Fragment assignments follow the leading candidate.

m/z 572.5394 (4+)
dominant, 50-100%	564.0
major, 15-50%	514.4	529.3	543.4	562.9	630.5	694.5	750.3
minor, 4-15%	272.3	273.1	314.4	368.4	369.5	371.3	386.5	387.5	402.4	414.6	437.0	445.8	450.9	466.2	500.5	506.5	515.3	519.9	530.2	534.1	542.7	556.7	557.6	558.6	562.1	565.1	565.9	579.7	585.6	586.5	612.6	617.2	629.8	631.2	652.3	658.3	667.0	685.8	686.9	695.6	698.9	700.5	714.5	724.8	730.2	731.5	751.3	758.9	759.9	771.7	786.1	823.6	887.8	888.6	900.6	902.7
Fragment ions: y2 272.3, b6++ 386.5, b7++ 450.9, y4 514.4, y9++ 529.3, y10++ 579.7, b5 585.6, y11++ or b16+++ 629.8, y12++ 694.5, y13-H2O++ or b13-NH3++ 750.3, b13++ or y13++ 758.9, b6 771.7, b15++ 887.8, b7 900.6
Peptide call: VKEEVWEETTVKGEEIEPR [99%]
PTMs: none; Molecular formula: C100H159N25O36; Theoretical neutral mass: 2286.1380 Da; Precursor error: -4.1 ppm; Protein match: Zinc finger protein 646 (ZNF646, O15015); Organism: Homo sapiens; Observed mass: 2286.128 Da

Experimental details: The sample was taken from Homo sapiens. Cleavage enzyme: trypsin. The mass spectrometer used was LTQ Orbitrap Velos, with CID as the fragmentation method. Expect fragment mass errors of up to 0.5 m/z.